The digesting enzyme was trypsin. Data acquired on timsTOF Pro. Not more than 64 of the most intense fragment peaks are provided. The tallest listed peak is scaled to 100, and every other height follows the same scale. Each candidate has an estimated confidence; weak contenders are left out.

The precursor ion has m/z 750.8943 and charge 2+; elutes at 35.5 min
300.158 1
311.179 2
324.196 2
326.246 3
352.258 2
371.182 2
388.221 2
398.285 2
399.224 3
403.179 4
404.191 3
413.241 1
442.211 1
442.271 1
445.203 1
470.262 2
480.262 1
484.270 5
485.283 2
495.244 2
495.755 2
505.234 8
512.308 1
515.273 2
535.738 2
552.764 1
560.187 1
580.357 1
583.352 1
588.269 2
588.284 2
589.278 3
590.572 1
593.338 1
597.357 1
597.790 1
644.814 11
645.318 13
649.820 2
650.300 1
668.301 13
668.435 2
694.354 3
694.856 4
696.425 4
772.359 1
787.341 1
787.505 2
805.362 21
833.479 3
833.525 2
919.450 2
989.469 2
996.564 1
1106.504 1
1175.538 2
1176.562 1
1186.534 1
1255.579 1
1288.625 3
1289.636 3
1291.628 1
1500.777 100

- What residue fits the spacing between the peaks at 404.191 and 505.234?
  The distance between the peaks is 101.043, which fits the residue mass of threonine (T), 101.048.

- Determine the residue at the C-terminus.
  Arginine, i.e. R.

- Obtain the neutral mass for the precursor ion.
  With 1.00728 as the proton mass, (m/z − 1.00728) × 2 = 1499.774 Da.

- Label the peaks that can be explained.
  1500.777 (p), 805.362 (y6), 645.318 (y11^2+ isotope), 668.301 (y5), 644.814 (y11^2+), 505.234 (y4), 696.425 (b7), 694.856 (y12^2+ isotope), 403.179 (y6^2+), 399.224 (internal VLAD), 1289.636 (y11 isotope), 404.191 (y3), 1288.625 (y11), 694.354 (y12^2+), 833.479 (b8), 326.246 (b3), 588.269 (y10^2+), 989.469 (y8), 1175.538 (y10), 495.244 (y8^2+), 668.435 (a7), 300.158 (internal LAD), 996.564 (b9), 787.341 (y6-H2O), 552.764 (y9^2+), 512.308 (b5), 583.352 (b6), 650.300 (y5-H2O)

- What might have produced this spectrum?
  - LVLADALHYTNDR (0.99)